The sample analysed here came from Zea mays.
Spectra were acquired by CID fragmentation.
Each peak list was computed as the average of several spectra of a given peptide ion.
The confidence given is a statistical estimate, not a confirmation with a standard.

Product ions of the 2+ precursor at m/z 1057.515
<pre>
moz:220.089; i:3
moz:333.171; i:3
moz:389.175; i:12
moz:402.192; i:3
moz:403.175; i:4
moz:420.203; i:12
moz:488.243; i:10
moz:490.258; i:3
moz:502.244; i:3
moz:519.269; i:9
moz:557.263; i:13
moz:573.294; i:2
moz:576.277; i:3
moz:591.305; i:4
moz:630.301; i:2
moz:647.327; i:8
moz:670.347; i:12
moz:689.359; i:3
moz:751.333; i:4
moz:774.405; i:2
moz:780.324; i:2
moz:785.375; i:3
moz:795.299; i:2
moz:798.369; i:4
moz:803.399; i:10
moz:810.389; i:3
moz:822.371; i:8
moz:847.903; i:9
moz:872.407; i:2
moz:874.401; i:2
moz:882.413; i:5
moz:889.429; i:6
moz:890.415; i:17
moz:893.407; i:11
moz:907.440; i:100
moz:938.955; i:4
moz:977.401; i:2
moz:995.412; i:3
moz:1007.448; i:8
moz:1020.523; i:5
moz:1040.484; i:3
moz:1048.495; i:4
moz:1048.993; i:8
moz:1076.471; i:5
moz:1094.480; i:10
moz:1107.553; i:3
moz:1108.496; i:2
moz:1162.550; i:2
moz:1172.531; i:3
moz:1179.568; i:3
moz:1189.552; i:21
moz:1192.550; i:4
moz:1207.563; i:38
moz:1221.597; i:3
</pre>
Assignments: y2 +NS = 220.089, y3 +L = 333.171, y4 +S = 420.203, y5 +V = 519.269, y6 +Q = 647.327, y7 +Y = 810.389, y8 +P = 907.440, y9 +I = 1020.523, y10 +S = 1107.553, y11 +N = 1221.597, b5 = 490.258, b6 +T = 591.305, b7 +C(cam) = 751.333, b8 +A = 822.371, b9 +A = 893.407, b10 +N = 1007.448, b11 +S = 1094.480, b12 +I = 1207.563, y4-H2O = 402.192, y4-NH3 = 403.175, y5-NH3 = 502.244, y6-NH3 = 630.301, y8-H2O = 889.429, y8-NH3 = 890.415, b6-H2O = 573.294, b11-H2O = 1076.471, b12-H2O = 1189.552, a12 = 1179.568, prec-H2O^2 = 1048.495, prec-NH3^2 = 1048.993, int(PYQ) = 389.175, int(PYQV) = 488.243
Putative IDs:
1. IVGGYTC(cam)AANSIPYQVSLNS - 0.99
PTMs: carbamidomethylation on C7 | Elemental formula: C92H144N24O31S | Bonds covered: 14 of 19 | Order taken from the database: I1-Y5, N19-S20